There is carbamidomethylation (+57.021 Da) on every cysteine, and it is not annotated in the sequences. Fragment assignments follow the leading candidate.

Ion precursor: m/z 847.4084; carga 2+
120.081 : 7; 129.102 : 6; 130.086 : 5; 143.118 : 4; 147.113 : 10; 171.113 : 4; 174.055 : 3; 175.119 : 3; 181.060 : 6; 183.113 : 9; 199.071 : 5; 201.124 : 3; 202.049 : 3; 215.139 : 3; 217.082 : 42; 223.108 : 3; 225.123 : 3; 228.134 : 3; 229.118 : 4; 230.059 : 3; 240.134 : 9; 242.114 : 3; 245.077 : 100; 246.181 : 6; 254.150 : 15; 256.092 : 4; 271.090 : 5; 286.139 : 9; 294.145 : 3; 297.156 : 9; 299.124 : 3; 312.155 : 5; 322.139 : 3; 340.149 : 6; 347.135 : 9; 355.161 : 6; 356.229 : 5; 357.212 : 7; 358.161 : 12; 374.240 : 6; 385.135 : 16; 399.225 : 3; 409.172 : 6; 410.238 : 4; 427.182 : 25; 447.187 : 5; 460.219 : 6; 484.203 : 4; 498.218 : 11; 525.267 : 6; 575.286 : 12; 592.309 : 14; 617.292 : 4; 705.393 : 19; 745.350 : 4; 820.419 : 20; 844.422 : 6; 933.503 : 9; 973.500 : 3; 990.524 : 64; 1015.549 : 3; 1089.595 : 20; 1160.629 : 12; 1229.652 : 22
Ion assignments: 129.10 y1-H2O; 130.09 y1-NH3; 143.12 int GL-CO; 147.11 y1; 171.11 int GL; 201.12 int LD-CO; 217.08 a2; 228.13 int QV; 229.12 int LD; 245.08 b2; 246.18 y2; 286.14 int GLD; 340.15 b3-H2O; 347.14 int W(+31.99)Q; 356.23 y3-H2O; 357.21 y3-NH3; 358.16 b3; 374.24 y3; 399.23 int GLDL; 447.19 int DLW(+31.99); 460.22 int LW(+31.99)Q; 575.29 y4-NH3; 592.31 y4; 705.39 y5; 820.42 y6; 933.50 y7; 973.50 y8-NH3; 990.52 y8; 1089.60 y9
Ranking:
1. DELCSVGLDLW(+31.99)QVK [0.90]
Chemical formula: C73H116N18O26S
Calculated mass: 1692.8029 Da
Intensity explained: 64%
Backbone bonds with an ion: 11 of 13
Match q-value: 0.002
Protein: Calreticulin (LOC113502294, A0A7E5WGW4)
Location: 309-322
Protein's organism: Trichoplusia ni
Observed mass: 1692.802 Da

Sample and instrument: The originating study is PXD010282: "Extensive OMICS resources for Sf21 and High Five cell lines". Organisms in this study: Spodoptera frugiperda and Trichoplusia ni. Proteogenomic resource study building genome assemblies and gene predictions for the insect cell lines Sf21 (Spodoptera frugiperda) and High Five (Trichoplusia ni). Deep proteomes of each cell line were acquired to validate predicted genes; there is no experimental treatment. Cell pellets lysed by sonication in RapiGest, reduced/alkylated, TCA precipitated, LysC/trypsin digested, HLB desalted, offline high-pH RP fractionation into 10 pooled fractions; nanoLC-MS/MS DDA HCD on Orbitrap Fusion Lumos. Peptides were produced with trypsin as the protease. Fragments with a clear isotope pattern were recalculated as singly charged ions.